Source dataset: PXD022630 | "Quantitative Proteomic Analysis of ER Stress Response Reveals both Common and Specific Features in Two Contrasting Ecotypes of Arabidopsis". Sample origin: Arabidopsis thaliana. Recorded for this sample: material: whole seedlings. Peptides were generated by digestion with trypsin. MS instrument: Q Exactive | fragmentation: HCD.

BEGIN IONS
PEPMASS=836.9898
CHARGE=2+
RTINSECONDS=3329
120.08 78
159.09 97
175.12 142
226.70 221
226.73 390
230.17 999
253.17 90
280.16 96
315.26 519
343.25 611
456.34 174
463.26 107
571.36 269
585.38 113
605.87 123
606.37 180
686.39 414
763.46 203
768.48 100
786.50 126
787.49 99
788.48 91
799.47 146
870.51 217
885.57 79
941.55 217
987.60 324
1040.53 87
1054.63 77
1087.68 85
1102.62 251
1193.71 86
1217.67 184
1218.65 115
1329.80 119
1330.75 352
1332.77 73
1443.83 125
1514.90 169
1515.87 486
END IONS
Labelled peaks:
immonium F	120.08
cleaved tag	230.17
a1	315.26
b1	343.25
b2	456.34
y4	463.26
b3	571.36
b9^2	605.87
b9^2 iso1	606.37
b4	686.39
b5	799.47
b6	870.51
b7	941.55
y9	987.60
b8	1054.63
y10	1102.62
b9-NH3	1193.71
y11	1217.67
y12	1330.75
Best candidate: [TMT6plex]-LLDDLAALRPTVF, firm
Modifications: a TMT 6/10/11-plex tag on the N-terminus
Intensity explained: 63%
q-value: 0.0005